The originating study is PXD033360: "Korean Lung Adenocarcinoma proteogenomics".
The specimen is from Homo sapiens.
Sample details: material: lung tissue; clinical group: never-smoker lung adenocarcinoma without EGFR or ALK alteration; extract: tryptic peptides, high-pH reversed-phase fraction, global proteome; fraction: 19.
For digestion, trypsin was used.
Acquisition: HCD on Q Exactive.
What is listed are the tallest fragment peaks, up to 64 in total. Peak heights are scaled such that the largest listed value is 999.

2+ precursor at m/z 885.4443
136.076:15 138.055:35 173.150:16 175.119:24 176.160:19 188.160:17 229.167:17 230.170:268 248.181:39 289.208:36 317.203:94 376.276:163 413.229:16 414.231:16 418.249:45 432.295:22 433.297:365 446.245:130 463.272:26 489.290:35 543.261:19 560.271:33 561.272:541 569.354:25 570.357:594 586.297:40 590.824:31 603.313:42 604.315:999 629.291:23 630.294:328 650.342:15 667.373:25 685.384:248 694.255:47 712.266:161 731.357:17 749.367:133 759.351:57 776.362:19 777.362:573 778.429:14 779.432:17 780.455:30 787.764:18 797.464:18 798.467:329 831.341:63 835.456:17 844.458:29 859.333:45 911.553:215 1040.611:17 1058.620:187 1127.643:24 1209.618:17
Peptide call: [TMT6plex]-SEDC[Trioxidation]FILDHGK[TMT6plex]
Match confidence: 90%
Close rivals: none
Modified residues: a TMT 6/10/11-plex tag on the N-terminus, trioxidation on C4 and a TMT 6/10/11-plex tag on K11 | Matched intensity: 57% | Cleavages seen: 10 of 10 | Measured neutral mass: 1768.874 Da | Order not fixed by the main ion series: none
Fragment ions: y_1 = 376.276, y_2 = 433.297, y_3 = 570.357, y_4 = 685.384, y_5 = 798.467, y_6 = 911.553, y_7 = 1058.620, y_8 = 1209.618, b_1 = 317.203, b_2 = 446.245, b_3 = 561.272, b_4 = 712.266, b_5 = 859.333, y_4-H2O = 667.373, y_5-H2O = 780.455, y_7-H2O = 1040.611, b_3-H2O = 543.261, b_4-H2O = 694.255, a_1 = 289.208, a_2 = 418.249, a_5 = 831.341, tag ion = 230.170